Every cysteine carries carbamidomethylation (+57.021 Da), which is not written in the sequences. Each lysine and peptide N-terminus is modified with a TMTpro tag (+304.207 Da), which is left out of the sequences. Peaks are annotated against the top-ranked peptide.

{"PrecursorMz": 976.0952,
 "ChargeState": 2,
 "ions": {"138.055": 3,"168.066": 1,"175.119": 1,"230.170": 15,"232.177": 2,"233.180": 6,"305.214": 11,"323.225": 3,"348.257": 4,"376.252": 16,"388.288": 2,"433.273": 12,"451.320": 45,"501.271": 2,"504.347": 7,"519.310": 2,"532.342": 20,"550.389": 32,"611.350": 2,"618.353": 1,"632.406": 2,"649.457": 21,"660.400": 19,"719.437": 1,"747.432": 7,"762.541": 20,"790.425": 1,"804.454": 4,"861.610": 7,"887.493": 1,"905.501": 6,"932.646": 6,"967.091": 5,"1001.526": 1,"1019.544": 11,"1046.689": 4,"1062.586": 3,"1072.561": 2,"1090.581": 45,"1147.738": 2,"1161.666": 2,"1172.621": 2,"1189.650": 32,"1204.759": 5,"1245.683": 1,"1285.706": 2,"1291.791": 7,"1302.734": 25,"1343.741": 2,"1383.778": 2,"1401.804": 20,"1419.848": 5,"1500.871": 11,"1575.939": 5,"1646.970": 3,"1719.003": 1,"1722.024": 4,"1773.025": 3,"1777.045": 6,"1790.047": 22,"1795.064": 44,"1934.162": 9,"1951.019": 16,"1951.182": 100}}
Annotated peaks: 1951.18 -> prec | 451.32 -> y1 | 1090.58 -> b9 | 1189.65 -> b10 | 550.39 -> y2 | 1302.73 -> b11 | 649.46 -> y3 | 762.54 -> y4 | 532.34 -> b3 | 1401.80 -> b12 | 660.40 -> b4 | 376.25 -> b1 | 433.27 -> b2 | 1500.87 -> b13 | 305.21 -> intact tag | 1019.54 -> b8 | 747.43 -> b5 | 861.61 -> y5 | 1291.79 -> y10 | 504.35 -> a3 | 905.50 -> b7 | 932.65 -> y6 | 1204.76 -> y9 | 1575.94 -> y13 | 967.09 -> prec-18(2+) | 1419.85 -> y11 | 1046.69 -> y7 | 804.45 -> b6 | 348.26 -> a1 | 1062.59 -> a9 | 1147.74 -> y8 | 1172.62 -> b10-17 | 1285.71 -> b11-17 | 632.41 -> a4 | 1072.56 -> b9-18 | 887.49 -> b7-18 | 719.44 -> a5 | 1001.53 -> b8-18
Best hit: AGVQSGTNAVLVVK
Confidence: high
Mods: only the fixed ones
Intensity explained: 77%
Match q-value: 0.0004
Protein match: RNA polymerase II-associated factor 1 homolog (PAF1, A0A9F5IKQ4)
Location: 438-451
Species: Python bivittatus

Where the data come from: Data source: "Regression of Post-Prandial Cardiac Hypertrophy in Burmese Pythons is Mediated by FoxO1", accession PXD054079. The sample is from Python bivittatus. Sample conditions: material: heart ventricle tissue; mixed: pooled feeding timepoints (TMT multiplex). The protease used was trypsin. These spectra were measured on Q Exactive HF-X. Processing: isotope clusters collapsed and converted to charge 1; other peaks left as measured.